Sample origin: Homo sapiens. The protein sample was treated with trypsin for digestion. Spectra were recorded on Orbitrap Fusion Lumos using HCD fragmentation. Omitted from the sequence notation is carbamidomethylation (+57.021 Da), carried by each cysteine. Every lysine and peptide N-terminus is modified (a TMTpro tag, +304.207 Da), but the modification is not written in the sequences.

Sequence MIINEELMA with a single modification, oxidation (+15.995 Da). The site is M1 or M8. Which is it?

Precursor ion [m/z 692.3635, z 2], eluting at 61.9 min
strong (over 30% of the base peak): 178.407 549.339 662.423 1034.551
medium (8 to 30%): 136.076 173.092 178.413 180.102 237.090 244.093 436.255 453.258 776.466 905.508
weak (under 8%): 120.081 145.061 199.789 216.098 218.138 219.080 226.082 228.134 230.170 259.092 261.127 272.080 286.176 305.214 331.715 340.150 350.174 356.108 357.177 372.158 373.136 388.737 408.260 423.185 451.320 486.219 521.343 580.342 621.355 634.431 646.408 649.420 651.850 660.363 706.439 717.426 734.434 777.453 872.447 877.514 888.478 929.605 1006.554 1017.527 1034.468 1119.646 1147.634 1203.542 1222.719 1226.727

The site that agrees with b2 at 549.339, b3 at 662.423 and b6 at 1034.551 is M8 and not M1. It sits on M8: MIINEELM[+15.9949]A.

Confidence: almost certain
Fragment annotation:
173.092 → y2-CH4SO
216.098 → internal NE-CO
219.080 → y2-H2O
226.082 → internal NE-H2O
228.134 → internal IN
237.090 → y2
244.093 → internal NE
259.092 → internal EE
261.127 → internal LM[+15.9949]
286.176 → y3-CH4SO
305.214 → whole tag
350.174 → y3
357.177 → internal INE
373.136 → internal NEE
408.260 → a1
436.255 → b1
486.219 → internal INEE
521.343 → a2
549.339 → b2
634.431 → a3
660.363 → precursor-CH4SO^2+
662.423 → b3
776.466 → b4
877.514 → a5
888.478 → b5-NH3
905.508 → b5
1006.554 → a6
1017.527 → b6-NH3
1034.551 → b6
1119.646 → a7
1147.634 → b7